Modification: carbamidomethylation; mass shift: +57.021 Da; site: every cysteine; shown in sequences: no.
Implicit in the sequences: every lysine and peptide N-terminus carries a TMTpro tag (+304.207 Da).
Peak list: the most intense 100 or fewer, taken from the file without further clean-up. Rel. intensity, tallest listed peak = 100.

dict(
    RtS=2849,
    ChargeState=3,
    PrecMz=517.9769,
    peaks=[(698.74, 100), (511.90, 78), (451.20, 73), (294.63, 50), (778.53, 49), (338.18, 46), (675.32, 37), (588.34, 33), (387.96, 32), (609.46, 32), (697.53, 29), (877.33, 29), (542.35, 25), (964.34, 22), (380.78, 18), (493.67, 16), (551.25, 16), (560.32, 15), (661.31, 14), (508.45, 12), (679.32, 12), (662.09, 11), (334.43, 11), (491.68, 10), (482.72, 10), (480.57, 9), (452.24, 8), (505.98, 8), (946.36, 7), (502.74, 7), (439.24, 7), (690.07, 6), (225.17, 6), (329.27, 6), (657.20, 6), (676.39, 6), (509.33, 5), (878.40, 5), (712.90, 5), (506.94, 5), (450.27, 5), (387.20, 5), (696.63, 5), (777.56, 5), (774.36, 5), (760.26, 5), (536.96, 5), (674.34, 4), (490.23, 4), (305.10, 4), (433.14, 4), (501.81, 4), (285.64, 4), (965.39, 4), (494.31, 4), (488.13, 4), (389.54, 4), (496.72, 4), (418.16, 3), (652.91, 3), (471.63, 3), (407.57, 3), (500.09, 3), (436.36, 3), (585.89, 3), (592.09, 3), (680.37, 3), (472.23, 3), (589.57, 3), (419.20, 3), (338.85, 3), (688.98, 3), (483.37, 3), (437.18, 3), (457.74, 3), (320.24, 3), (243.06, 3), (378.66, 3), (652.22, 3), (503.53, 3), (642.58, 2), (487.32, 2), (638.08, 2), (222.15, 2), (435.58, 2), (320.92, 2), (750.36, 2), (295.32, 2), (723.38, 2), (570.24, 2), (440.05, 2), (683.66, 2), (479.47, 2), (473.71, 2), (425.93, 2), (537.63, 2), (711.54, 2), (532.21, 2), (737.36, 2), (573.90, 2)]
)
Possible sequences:
- TWSVVSHK (firm, 99%)
Theoretical neutral mass: 1550.9066 Da
Mass error: +1.5 ppm
Bond coverage: 6 of 7
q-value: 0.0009
Protein's organism: Homo sapiens
Neutral mass: 1550.909 Da
Stretches of unproven order: T1-W2
Fragment ions:
y(1)	451.20
y(2)	588.34
y(2)++	294.63
y(3)	675.32
y(3)++	338.18
y(4)	774.36
y(4)++	387.96
y(6)++	480.57
b(3)	679.32
b(5)	877.33
b(6)	964.34
b(6)++	482.72
b(7)++	551.25
b(3)-H2O	661.31
b(4)-H2O++	380.78
b(7)-H2O++	542.35
precursor-H2O+++	511.90
y(1) M+1	452.24
y(3) M+1	676.39
b(3) M+1	680.37
b(5) M+1	878.40
b(6) M+1	965.39

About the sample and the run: Source species: Homo sapiens. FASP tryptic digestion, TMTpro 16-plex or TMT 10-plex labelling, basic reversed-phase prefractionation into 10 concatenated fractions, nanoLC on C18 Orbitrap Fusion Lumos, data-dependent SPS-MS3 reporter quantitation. The proteins underwent trypsin digestion. Instrument used: Orbitrap Fusion Lumos. Fragmentation used: CID. Fragment m/z values are accurate only to about 0.5.